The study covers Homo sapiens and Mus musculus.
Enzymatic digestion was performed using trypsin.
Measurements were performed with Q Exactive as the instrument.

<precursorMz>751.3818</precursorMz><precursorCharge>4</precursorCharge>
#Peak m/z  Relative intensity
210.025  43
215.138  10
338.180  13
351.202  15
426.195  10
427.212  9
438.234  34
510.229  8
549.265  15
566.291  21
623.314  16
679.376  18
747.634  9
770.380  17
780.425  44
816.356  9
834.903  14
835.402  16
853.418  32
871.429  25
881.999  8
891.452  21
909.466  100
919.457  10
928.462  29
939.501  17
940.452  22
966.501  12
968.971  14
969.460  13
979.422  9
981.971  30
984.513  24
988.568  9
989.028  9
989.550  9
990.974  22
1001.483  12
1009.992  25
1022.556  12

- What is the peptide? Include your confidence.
  LSHN[Deamidated]GIFTLYSYRDPNTIETLQSFGK
How sure: 0.95

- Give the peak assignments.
  internal TL (215.138), b3 (338.180), y3 (351.202), b8-18(2+) (427.212), y4 (438.234), b5 (510.229), y5-17 (549.265), y5 (566.291), b6 (623.314), y6 (679.376), b7 (770.380), y7 (780.425), b14(2+) (834.903), b14(2+)+i (835.402), b8-18 (853.418), b8 (871.429), y8-18 (891.452), y8 (909.466), y16-18(2+) (919.457), y16(2+) (928.462), b16(2+) (940.452), b9-18 (966.501), b17-18(2+) (981.971), b9 (984.513), b17(2+) (990.974), y17-17(2+) (1001.483), y17(2+) (1009.992), y9 (1022.556)

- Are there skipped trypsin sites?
  1 found, after R13.